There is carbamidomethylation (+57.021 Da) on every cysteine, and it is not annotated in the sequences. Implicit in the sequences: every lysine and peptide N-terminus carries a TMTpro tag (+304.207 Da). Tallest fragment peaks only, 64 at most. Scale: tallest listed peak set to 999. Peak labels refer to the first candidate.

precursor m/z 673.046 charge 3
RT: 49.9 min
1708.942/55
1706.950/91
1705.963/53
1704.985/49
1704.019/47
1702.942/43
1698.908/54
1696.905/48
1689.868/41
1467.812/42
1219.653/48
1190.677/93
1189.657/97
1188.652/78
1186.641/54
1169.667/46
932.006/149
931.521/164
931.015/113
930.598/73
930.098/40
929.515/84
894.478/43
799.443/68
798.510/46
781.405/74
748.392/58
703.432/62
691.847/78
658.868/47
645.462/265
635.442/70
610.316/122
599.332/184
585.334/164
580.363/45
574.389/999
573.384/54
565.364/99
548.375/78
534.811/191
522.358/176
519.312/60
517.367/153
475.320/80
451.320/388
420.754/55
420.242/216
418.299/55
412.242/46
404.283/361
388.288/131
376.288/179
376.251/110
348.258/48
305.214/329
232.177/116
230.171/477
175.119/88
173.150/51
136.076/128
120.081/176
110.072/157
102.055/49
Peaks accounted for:
102.055  imm E
136.076  imm Y
305.214  intact tag
420.242  b1
451.320  y1
519.312  b2
522.358  y2
610.316  b8++
635.442  y3
691.847  b9++
748.392  b10++
798.510  y4
799.443  y11++
Best hit: DVNRDSVEYLAK (99%)
Modifications: only the fixed ones
Theoretical neutral mass: 2016.1137 Da
Intensity explained: 23%
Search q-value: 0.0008
Source protein: Probable desiccation-related protein LEA14 (LEA14, O03983)
Species: Arabidopsis thaliana
Neutral mass: 2016.116 Da

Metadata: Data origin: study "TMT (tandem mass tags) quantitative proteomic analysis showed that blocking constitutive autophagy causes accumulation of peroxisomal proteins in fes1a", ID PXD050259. Sample organism: Arabidopsis thaliana. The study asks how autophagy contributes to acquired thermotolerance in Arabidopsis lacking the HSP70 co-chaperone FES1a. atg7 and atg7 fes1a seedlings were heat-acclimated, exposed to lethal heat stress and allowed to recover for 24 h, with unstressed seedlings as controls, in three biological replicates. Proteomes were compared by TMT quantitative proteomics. Experimental condition: material: seedlings; medium: MS solid medium. Peptides were generated by digestion with trypsin. Instrument used: Q Exactive HF. Fragmentation used: HCD.